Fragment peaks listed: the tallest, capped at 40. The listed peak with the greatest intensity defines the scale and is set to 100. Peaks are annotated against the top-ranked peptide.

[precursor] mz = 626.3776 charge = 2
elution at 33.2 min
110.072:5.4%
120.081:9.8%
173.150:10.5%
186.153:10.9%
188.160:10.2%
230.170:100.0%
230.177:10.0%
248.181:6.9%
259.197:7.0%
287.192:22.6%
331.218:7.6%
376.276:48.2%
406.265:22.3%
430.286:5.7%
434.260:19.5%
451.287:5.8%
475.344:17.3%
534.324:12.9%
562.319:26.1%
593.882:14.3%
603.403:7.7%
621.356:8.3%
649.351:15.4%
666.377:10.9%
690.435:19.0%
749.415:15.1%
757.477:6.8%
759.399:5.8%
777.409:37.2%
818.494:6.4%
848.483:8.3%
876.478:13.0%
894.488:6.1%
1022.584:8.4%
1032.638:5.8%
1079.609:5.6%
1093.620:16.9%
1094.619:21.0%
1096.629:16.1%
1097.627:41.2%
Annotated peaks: immonium F = 120.081; intact tag = 230.170; a(1) = 259.197; b(1) = 287.192; y(1) = 376.276; a(2) = 406.265; b(2) = 434.260; y(2) = 475.344; a(3) = 534.324; b(3) = 562.319; y(3) = 603.403; a(4) = 621.356; b(4) = 649.351; y(4) = 690.435; a(5) = 749.415; b(5)-H2O = 759.399; b(5) = 777.409; y(5) = 818.494; a(6) = 848.483; b(6) = 876.478
Putative peptide: (tmt)-GFQSQVK(tmt)
Assignment confidence: 99%
Calculated monoisotopic mass: 1250.7389 Da; Precursor mass error: +1.4 ppm; Cleavages seen: 6 of 6; Order taken from the database: none

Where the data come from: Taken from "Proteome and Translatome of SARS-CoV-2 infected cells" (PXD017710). The sample comes from Homo sapiens. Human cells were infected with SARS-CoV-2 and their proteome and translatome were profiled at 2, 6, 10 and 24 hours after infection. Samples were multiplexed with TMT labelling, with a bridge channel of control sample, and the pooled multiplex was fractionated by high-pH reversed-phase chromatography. Experimental condition: run type: fraction series; material: cells; fraction: 6. Enzymatic digestion was performed using trypsin. Setup: Q Exactive HF, HCD.